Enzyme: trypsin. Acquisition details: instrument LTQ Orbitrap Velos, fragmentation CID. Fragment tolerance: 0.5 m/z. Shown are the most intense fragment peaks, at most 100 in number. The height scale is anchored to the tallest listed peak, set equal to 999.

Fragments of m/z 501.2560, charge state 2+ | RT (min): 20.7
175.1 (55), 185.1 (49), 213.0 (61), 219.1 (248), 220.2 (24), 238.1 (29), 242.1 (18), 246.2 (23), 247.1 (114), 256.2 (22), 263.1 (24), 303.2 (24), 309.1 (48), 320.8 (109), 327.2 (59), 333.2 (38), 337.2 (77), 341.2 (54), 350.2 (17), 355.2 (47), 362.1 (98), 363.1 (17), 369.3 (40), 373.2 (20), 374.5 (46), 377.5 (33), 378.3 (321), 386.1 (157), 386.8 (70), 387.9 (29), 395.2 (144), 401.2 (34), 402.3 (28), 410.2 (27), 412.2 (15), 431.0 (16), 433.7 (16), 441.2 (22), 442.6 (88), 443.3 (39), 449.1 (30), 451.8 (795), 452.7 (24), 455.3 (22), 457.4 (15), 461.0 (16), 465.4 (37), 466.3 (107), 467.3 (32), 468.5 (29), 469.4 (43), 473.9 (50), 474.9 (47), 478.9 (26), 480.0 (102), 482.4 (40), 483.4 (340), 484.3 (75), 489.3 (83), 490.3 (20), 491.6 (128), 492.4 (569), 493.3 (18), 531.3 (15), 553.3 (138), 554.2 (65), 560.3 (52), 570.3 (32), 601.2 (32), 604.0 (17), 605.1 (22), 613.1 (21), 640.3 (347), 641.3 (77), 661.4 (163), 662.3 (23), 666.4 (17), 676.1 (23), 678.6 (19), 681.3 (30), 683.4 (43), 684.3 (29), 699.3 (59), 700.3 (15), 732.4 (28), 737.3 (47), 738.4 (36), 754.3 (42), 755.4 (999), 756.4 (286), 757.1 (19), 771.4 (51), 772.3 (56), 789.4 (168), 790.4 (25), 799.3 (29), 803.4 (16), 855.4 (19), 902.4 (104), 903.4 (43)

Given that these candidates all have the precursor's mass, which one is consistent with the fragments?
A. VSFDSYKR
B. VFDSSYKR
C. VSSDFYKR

Option B: VFDSSYKR.

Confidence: 0.99
Labelled peaks:
* 175.1 = y1
* 219.1 = a2
* 247.1 = b2
* 303.2 = y2
* 320.8 = y5++
* 362.1 = b3
* 363.1 = b3 iso1
* 378.3 = y6++
* 451.8 = y7++
* 466.3 = y3
* 467.3 = y3 iso1
* 492.4 = parent-H2O++
* 553.3 = y4
* 554.2 = y4 iso1
* 640.3 = y5
* 641.3 = y5 iso1
* 681.3 = b6-H2O
* 699.3 = b6
* 700.3 = b6 iso1
* 737.3 = y6-H2O
* 755.4 = y6
* 756.4 = y6 iso1
* 902.4 = y7
* 903.4 = y7 iso1